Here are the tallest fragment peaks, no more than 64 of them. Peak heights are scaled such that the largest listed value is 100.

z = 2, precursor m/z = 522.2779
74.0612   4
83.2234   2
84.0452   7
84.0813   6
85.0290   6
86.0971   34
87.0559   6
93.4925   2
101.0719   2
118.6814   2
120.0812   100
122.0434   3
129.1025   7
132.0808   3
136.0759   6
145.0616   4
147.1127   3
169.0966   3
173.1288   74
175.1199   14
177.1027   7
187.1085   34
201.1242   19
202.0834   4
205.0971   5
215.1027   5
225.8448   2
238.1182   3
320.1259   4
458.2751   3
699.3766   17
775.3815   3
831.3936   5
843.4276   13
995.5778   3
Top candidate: no reliable match
Neutral mass: 1042.541 Da

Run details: Digest: trypsin. Acquisition was done on Q Exactive Plus. Peaks come from MaxQuant's processed lists, in which most multiply charged fragments are given as 1+.